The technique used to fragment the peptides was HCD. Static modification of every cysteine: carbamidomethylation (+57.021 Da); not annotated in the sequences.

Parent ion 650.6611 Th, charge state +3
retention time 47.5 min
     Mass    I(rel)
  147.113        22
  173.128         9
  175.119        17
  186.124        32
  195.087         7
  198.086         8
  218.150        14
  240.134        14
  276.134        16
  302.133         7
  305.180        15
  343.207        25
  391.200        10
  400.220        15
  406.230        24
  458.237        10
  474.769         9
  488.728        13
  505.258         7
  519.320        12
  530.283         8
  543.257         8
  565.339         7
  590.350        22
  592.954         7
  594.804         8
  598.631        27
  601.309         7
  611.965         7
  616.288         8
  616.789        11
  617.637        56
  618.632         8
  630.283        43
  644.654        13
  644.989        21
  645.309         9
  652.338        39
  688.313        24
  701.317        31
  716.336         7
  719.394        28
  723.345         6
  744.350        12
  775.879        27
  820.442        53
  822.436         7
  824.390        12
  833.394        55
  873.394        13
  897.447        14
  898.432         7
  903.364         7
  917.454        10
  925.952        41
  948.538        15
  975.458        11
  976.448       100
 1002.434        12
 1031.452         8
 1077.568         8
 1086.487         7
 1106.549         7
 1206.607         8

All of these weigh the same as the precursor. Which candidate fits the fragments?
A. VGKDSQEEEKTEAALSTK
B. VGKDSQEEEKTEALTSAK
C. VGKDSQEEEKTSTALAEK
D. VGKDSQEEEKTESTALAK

B (VGKDSQEEEKTEALTSAK). Totals of matched b and y ions: 19 for A, 22 for B, 16 for C and 18 for D.

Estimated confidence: 0.99
Assignments: y1 147.11; internal-GK 186.12; y2 218.15; internal-TEA 302.13; y3 305.18; b4 400.22; y4 406.23; y9^2 474.77; y5 519.32; y10-H2O^2 530.28; y6 590.35; y11-H2O^2 594.80; y16^3 598.63; b11^2 616.29; b11^2+i 616.79; y17^3 617.64; p-H2O^3 644.65; p-NH3^3 644.99; b13^2 716.34; y7 719.39; b7 744.35; y14^2 775.88; y8 820.44; y15-H2O^2 824.39; y15^2 833.39; b8 873.39; y16^2 897.45; y17^2 925.95; y9 948.54; b9 1002.43; y10 1077.57; y11 1206.61